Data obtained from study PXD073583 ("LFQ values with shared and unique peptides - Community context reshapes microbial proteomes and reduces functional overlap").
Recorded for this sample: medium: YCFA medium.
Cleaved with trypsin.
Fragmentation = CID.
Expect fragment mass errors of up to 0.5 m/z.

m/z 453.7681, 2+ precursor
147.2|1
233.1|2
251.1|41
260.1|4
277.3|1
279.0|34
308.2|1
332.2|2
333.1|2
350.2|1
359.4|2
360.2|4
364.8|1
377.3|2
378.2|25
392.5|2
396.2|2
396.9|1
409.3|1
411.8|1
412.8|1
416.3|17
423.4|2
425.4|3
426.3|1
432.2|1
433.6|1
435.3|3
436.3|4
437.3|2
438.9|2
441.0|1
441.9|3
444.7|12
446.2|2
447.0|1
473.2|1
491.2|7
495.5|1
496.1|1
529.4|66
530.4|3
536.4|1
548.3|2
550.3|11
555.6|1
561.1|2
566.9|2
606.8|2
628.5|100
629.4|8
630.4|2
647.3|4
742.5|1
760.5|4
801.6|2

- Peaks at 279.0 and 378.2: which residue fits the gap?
  With a residue mass of 99.1, valine (V) matches the gap of 99.2.

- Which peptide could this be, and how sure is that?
  DYVIGVIK (99%)

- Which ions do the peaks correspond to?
    251.1 a2
  260.1 y2
  279.0 b2
  360.2 b3-H2O
  378.2 b3
  416.3 y4
  444.7 precursor-H2O²⁺
  491.2 b4
  529.4 y5
  628.5 y6
  629.4 y6 13C
  647.3 b6
  760.5 b7

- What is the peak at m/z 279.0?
  m/z 279.0 is assigned as b2, that is, the first 2 residues (DY), charge 1+.